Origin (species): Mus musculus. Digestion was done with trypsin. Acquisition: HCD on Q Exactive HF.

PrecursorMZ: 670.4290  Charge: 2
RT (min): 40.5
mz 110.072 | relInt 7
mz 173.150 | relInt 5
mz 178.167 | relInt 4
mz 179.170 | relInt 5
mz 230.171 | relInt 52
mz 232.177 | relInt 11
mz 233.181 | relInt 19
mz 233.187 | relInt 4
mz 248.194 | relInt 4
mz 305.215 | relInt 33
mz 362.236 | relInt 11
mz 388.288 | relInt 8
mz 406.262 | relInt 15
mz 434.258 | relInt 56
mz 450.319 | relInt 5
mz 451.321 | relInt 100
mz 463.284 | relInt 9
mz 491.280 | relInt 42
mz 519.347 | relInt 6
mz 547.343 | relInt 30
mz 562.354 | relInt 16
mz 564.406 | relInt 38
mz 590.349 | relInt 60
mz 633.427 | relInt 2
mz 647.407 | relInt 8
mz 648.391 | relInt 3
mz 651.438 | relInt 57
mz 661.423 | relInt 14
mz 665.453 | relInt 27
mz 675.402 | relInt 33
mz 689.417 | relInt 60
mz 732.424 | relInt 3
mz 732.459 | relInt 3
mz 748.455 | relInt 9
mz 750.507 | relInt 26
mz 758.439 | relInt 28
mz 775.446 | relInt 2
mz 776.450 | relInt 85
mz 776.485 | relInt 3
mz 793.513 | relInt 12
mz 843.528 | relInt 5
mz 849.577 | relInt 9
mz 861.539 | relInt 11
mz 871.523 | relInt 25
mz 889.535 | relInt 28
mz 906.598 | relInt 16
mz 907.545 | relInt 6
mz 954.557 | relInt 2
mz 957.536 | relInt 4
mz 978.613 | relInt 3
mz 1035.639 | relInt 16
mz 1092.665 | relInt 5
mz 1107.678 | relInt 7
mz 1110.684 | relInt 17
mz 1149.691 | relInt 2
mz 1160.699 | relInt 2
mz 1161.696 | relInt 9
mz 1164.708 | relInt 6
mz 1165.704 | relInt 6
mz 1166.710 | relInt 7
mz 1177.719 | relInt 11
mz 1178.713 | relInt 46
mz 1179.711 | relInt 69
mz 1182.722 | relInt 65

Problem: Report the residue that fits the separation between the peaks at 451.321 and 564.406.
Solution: Gap 113.085: leucine or isoleucine (L/I), residue mass 113.084.

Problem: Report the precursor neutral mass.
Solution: 1338.843 Da = 2 × (m/z − 1.00728).

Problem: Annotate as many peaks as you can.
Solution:
y1 +K[TMTpro]	451.321
y2 +I	564.406
y3 +S	651.438
y4 +V	750.507
y5 +V	849.577
y6 +E	978.613
b1 +[TMTpro]-G	362.236
b2 +E	491.280
b3 +V	590.349
b4 +V	689.417
b5 +S	776.450
b6 +I	889.535
y3-H2O	633.427
b5-H2O	758.439
b6-H2O	871.523
a2	463.284
a3	562.354
a5	748.455
a6	861.539
precursor-H2O(2+)	661.423
tag ion	305.215

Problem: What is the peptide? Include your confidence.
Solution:
- [TMTpro]-GEVVSIK[TMTpro] | 99%

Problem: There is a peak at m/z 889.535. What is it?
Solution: m/z 889.535 is assigned as b6, that is, the first 6 residues (GEVVSI), charge 1+.

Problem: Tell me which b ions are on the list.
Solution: b1, b2, b3, b4, b5 and b6.